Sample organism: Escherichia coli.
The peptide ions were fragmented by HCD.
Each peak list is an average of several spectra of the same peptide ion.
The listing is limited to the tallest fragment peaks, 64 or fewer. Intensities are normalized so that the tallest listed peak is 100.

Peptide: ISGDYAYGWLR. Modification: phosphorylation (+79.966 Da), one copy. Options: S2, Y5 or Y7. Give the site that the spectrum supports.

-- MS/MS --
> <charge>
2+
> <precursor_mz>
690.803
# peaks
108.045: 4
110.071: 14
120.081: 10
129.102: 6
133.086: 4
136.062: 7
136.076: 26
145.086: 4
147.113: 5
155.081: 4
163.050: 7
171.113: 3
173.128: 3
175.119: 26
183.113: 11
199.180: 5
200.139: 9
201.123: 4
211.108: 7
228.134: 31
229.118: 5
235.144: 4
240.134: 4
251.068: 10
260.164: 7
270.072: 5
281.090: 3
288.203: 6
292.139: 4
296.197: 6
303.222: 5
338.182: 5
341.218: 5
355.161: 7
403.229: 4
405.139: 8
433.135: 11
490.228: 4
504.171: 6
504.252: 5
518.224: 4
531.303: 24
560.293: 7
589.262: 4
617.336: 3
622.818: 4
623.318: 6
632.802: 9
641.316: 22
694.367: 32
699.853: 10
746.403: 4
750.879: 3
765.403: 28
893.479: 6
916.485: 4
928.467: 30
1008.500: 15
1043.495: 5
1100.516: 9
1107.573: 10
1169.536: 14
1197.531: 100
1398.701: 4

S2 bears the modification, and the peptide is IS[+79.9663]GDYAYGWLR. y7 at 928.467, y8 at 1043.495 and y9 at 1100.516 can be explained by S2 but not by Y5. y5 at 694.367, y6 at 765.403 and y7 at 928.467 can be explained by S2 but not by Y7.

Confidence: secure
Peaks accounted for: y5 (694.37); y7 (928.47); y6 (765.40); immonium Y (136.08); y1 (175.12); y4 (531.30); y10-98 (1169.54); b2-98 (183.11); y9 (1100.52); b4-98 (355.16); y2 (288.20); y8 (1043.50); b6-98 (589.26); b5-98 (518.22); b3-98 (240.13); b2 (281.09)